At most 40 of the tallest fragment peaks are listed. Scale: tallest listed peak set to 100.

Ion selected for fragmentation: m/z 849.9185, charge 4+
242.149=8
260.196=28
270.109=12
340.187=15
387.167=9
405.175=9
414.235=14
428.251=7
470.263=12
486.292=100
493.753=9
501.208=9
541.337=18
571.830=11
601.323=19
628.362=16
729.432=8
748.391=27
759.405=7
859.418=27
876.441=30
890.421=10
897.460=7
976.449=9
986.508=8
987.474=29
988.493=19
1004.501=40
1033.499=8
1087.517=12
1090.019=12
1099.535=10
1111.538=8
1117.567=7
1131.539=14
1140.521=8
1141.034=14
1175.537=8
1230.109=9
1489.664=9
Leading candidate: VKEAISPDGMM[Oxidation]PTDGPHTALNTLQQFDPELK
P(correct): 60%
Next best: VKEAISPDGM[Oxidation]MPTDGPHTALNTLQQFDPELK [40%]
The doubt is over which residue is modified.
Organism: Cupriavidus metallidurans
Marked peaks for the first candidate: 242.149 int(LQ) | 260.196 y2 | 270.109 int(PDG) | 340.187 b3-NH3 | 428.251 b4 | 486.292 y4 | 493.753 y8-H2O++ | 541.337 b5 | 601.323 y5 | 628.362 b6 | 748.391 y6 | 859.418 y7-NH3 | 876.441 y7 | 890.421 b17++ | 897.460 b9 | 976.449 b19++ | 986.508 y8-H2O | 987.474 y8-NH3 | 1004.501 y8 | 1090.019 b21++ | 1111.538 y20++ | 1117.567 y9 | 1131.539 b22-H2O++ | 1140.521 b22++ | 1175.537 b11

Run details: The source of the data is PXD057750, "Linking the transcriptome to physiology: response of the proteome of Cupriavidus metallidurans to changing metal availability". Organism: Cupriavidus metallidurans CH34. Sample conditions: medium: Tris-buffered mineral salt medium with sodium gluconate. Peptides were generated by digestion with trypsin. The peptide ions were fragmented by HCD; the mass spectrometer was Orbitrap Exploris 480.